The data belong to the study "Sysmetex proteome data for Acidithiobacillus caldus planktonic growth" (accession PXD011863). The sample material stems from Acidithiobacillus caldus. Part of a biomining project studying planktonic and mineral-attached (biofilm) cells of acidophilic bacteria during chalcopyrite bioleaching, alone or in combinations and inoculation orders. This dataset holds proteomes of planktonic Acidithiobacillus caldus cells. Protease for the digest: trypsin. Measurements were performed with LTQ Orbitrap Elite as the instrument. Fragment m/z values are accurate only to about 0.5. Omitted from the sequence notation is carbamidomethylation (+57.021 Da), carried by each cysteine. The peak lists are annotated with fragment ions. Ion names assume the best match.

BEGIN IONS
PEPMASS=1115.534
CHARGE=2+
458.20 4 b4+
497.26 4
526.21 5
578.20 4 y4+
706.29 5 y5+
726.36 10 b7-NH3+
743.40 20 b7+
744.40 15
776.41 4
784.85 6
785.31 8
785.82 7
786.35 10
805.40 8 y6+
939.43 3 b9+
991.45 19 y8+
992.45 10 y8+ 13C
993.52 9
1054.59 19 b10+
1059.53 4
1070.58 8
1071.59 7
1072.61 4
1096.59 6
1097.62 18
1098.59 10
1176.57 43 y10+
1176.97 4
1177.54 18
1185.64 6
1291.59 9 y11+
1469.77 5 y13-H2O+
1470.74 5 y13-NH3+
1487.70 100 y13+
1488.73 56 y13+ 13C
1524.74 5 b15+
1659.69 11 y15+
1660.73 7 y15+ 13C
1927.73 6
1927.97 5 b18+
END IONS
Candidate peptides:
1. IMNVLGDPVDGKGEVQCDQR (99%)
Modified residues: only the fixed ones | Theoretical neutral mass: 2229.0518 Da | Intensity explained: 69% | Cleavages seen: 10 of 19 | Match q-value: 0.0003 | Taxon: Acidithiobacillus caldus | Order not shown by the fragments: I1-V4, G6-D7, P8-V9, G11-K12, G13-E14, C17-D18, Q19-R20